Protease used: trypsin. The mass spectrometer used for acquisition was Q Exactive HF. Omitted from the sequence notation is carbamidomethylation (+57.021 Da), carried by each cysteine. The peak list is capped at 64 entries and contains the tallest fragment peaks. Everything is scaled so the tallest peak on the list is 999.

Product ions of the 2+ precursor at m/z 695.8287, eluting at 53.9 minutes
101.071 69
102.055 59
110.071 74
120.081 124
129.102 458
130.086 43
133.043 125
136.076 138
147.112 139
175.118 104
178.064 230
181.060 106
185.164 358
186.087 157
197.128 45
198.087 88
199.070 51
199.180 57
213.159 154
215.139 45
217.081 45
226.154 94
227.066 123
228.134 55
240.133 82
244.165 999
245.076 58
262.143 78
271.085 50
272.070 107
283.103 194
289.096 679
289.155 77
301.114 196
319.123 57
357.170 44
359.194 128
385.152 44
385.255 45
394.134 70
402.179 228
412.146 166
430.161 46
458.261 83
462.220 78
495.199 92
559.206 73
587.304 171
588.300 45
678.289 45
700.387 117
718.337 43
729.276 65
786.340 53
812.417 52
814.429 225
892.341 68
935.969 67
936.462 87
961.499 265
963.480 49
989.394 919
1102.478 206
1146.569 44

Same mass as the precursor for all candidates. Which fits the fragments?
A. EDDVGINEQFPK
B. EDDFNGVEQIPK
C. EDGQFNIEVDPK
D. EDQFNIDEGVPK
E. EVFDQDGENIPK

C fits best.

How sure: 99%
What each peak is:
- 147.11: y1
- 244.17: y2
- 359.19: y3
- 458.26: y4
- 587.30: y5
- 700.39: y6
- 814.43: y7
- 961.50: y8
- 1146.57: y10
- 245.08: b2
- 430.16: b4
- 129.10: y1-H2O
- 130.09: y1-NH3
- 226.15: y2-H2O
- 227.07: b2-H2O
- 412.15: b4-H2O
- 786.34: b7-H2O
- 102.06: a1
- 217.08: a2
- 301.11: int. DGQ
- 101.07: imm Q
- 120.08: imm F